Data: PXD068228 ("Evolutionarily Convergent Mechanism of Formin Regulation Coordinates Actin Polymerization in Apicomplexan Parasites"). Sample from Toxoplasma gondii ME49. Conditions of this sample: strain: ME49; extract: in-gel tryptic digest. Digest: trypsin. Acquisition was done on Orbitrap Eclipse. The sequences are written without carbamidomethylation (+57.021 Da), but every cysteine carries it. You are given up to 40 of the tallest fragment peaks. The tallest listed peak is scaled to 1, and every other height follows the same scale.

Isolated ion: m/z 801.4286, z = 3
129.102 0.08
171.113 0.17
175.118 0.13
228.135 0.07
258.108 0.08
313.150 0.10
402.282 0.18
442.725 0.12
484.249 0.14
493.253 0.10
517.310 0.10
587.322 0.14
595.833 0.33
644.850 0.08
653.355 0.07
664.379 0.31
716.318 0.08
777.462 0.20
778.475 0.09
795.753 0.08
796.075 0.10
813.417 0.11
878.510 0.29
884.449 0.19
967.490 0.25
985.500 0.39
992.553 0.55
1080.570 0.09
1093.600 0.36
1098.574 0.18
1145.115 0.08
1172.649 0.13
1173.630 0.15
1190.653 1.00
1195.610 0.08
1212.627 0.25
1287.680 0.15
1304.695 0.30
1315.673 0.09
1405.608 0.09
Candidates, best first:
  IGEAAKNEATINPTNTLFDVKR (confidence 0.99)
Chemical formula: C104H172N30O35
Intensity explained: 89%
Bonds covered: 14 of 21
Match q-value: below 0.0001
Source protein: Chaperonin protein BiP (TGME49_311720, A0A125YJG5)
Residues: 86-107
Measured neutral mass: 2401.264 Da
Assignments: {"y10": 1190.653, "y8": 992.553, "b10": 985.500, "y9": 1093.600, "y10(2+)": 595.833, "y5": 664.379, "y11": 1304.695, "y7": 878.510, "b10-18": 967.490, "b12": 1212.627, "y6": 777.462, "b9": 884.449, "b11": 1098.574, "y3": 402.282, "b2": 171.113, "y11-17": 1287.680, "y10-17": 1173.630, "b10-18(2+)": 484.249, "y10-17(2+)": 587.322, "y1": 175.118, "y10-18": 1172.649, "b9(2+)": 442.725, "b8": 813.417, "internal NPT": 313.150, "y4": 517.310, "b10(2+)": 493.253, "b11-18": 1080.570, "internal GEA": 258.108, "prec-17(3+)": 795.753, "internal IN": 228.135}